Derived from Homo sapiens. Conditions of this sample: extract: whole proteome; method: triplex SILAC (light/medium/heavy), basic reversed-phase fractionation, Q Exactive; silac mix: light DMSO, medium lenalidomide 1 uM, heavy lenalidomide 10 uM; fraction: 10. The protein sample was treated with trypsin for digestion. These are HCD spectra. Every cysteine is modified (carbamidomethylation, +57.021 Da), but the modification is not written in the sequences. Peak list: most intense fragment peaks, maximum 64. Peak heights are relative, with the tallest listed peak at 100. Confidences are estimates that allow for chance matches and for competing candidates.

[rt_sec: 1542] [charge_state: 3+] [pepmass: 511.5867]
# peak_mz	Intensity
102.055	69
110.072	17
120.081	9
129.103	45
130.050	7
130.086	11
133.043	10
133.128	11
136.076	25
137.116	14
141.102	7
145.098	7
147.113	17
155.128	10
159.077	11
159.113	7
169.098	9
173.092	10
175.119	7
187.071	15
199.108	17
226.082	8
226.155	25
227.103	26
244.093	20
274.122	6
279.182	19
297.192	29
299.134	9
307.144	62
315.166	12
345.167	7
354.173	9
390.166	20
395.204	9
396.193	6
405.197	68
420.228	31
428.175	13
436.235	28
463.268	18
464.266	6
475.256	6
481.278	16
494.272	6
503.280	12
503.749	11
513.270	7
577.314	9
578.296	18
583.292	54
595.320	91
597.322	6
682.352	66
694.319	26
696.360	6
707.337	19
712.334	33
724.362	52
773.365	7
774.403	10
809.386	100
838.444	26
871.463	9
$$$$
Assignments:
* 147.113 = y1 +K
* 307.144 = y2 +C
* 420.228 = y3 +L
* 583.292 = y4 +Y
* 712.334 = y5 +E
* 809.386 = y6 +P
* 405.197 = y6(2+)
* 226.155 = b2 +KP
* 297.192 = b3 +A
* 481.278 = b5 +PS
* 595.320 = b6 +N
* 724.362 = b7 +E
* 129.103 = y1-H2O
* 130.086 = y1-NH3
* 694.319 = y5-H2O
* 396.193 = y6-H2O(2+)
* 279.182 = b3-H2O
* 463.268 = b5-H2O
* 577.314 = b6-H2O
* 578.296 = b6-NH3
* 707.337 = b7-NH3
* 354.173 = b7-NH3(2+)
* 141.102 = internal PA-CO
* 169.098 = internal PA
* 199.108 = internal EP-CO
* 226.082 = internal NE-H2O
* 227.103 = internal EP
* 244.093 = internal NE
* 274.122 = internal LC
* 299.134 = internal PSN
* 390.166 = internal PEY
* 428.175 = internal PSNE
* 102.055 = E immonium
* 133.043 = C(cam) immonium
* 136.076 = Y immonium
Plausible peptides: {"KPAPSNEPEYLCK": "99%"}
Chemical formula: C67H105N17O22S; Precursor mass error: +2.7 ppm; Cleavages seen: 10 of 12; Protein match: Chromodomain-helicase-DNA-binding protein 2 (CHD2, O14647); Residues: 404-416; Protein's organism: Homo sapiens; Order taken from the database: K1-P2, P4-S5